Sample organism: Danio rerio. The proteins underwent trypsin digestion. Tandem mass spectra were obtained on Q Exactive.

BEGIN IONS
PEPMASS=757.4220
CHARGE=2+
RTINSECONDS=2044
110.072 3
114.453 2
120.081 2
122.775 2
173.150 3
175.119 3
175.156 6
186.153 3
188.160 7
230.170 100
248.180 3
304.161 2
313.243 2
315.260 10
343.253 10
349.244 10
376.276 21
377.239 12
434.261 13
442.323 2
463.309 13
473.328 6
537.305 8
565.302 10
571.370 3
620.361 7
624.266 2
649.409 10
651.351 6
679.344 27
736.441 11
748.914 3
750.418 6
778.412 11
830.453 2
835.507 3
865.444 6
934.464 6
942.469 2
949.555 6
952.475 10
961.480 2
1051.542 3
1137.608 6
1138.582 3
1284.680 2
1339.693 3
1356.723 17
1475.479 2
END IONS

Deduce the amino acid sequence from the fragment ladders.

Precursor m/z 757.4220 at 2+ works out to 1512.829 Da neutral mass.

y series, reading in from the C-terminus, initial value water plus a proton (19.018):
y1 376.276: +357.258 = K(+229.16)
y2 463.309: +87.033 = S
y4 649.409: +186.100 = a gap that could be S + V
y5 736.441: +87.032 = S
y6 835.507: +99.066 = V
y7 949.555: +114.048 = N
y9 1137.608: +188.053 = a gap that could be G + M
Last y ion to MH+: 376.23 = F with the terminal +229.16

Beginning at a proton (1.007), read the b ions from the N-terminus:
b1 377.239: +376.232 = F with the terminal +229.16
b2 434.261: +57.022 = G
b3 565.302: +131.041 = M
b4 679.344: +114.042 = N
b5 778.412: +99.068 = V
b6 865.444: +87.032 = S
b7 952.475: +87.031 = S
b8 1051.542: +99.067 = V
b9 1138.582: +87.040 = S
Subtract the last b ion from the whole peptide (MH+, less water): 357.24 = K(+229.16)

It matches (tmt)-FGMNVSSVSK(tmt), which is 1512.838 Da by calculation.

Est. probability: 0.99
Peak annotations: 376.276 y1 | 463.309 y2 | 649.409 y4 | 736.441 y5 | 835.507 y6 | 949.555 y7 | 1137.608 y9 | 377.239 b1 | 434.261 b2 | 565.302 b3 | 679.344 b4 | 778.412 b5 | 865.444 b6 | 952.475 b7 | 1051.542 b8 | 1138.582 b9 | 934.464 b7-H2O | 349.244 a1 | 537.305 a3 | 651.351 a4 | 750.418 a5 | 748.914 precursor-NH3 2+ | 120.081 immonium F | 230.170 tag ion